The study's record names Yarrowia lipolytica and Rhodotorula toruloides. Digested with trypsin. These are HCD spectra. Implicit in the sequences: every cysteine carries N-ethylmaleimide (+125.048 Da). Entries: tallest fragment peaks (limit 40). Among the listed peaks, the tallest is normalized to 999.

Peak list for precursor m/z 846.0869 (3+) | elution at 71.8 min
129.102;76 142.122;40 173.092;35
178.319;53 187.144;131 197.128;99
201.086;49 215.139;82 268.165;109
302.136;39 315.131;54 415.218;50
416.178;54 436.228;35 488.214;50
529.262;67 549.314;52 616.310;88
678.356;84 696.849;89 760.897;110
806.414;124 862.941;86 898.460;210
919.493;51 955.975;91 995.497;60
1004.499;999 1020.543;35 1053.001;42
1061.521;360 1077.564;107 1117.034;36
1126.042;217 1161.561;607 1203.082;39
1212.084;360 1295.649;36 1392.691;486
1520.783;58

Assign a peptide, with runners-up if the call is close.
{"ITAENPDAGFKPSMGTLQELNFR": "99%"}

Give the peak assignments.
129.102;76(?) 142.122;40(?) 173.092;35(int. TA)
178.319;53(?) 187.144;131(a(2)) 197.128;99(b(2)-H2O)
201.086;49(int. AE) 215.139;82(b(2)) 268.165;109(b(3)-H2O)
302.136;39(int. TAE) 315.131;54(int. AEN) 415.218;50(b(4))
416.178;54(int. TAEN) 436.228;35(y(3)) 488.214;50(int. PDAGF)
529.262;67(b(5)) 549.314;52(y(4)) 616.310;88(int. PDAGFK)
678.356;84(y(5)) 696.849;89(y(12)^2+) 760.897;110(y(13)^2+)
806.414;124(y(6)) 862.941;86(y(15)^2+) 898.460;210(y(16)^2+)
919.493;51(y(7)) 955.975;91(y(17)^2+) 995.497;60(y(18)-H2O^2+)
1004.499;999(y(18)^2+) 1020.543;35(y(8)) 1053.001;42(y(19)-NH3^2+)
1061.521;360(y(19)^2+) 1077.564;107(y(9)) 1117.034;36(y(20)-H2O^2+)
1126.042;217(y(20)^2+) 1161.561;607(y(21)^2+) 1203.082;39(y(22)-H2O^2+)
1212.084;360(y(22)^2+) 1295.649;36(y(11)) 1392.691;486(y(12))
1520.783;58(y(13))

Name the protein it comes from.
Acetyl-CoA carboxylase (Rt10032_c06g2756, A0A511KED7, Rhodotorula toruloides), residues 741 to 763 (shared; other genes: 3).